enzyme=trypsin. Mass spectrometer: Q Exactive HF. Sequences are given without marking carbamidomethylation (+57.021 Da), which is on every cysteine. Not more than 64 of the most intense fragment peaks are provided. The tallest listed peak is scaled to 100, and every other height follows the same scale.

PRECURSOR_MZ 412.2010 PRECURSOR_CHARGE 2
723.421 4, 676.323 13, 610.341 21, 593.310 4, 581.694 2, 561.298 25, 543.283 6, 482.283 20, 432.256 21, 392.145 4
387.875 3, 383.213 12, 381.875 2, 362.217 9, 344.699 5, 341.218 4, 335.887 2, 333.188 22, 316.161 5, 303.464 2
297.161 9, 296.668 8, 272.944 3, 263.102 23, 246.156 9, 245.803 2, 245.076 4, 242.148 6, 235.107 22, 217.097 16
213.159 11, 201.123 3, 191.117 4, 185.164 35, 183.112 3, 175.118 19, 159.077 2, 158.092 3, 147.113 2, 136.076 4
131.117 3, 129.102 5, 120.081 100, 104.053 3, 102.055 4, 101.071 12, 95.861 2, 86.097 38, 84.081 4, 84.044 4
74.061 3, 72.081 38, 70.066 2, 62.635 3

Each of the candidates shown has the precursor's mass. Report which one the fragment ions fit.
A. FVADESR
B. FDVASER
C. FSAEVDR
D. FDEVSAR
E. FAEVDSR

D
Matched b and y ions: 2 for A, 4 for B, 3 for C, 8 for D and 2 for E.

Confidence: 99%
Assigned peaks: immonium V = 72.081; immonium E-H2O = 84.044; immonium E = 102.055; immonium F = 120.081; y1-NH3 = 158.092; int SA = 159.077; y1 = 175.118; a2 = 235.107; int DE = 245.076; y2 = 246.156; b2 = 263.102; y3-NH3 = 316.161; y3 = 333.188; b3 = 392.145; y4 = 432.256; y5-H2O = 543.283; y5 = 561.298; y6 = 676.323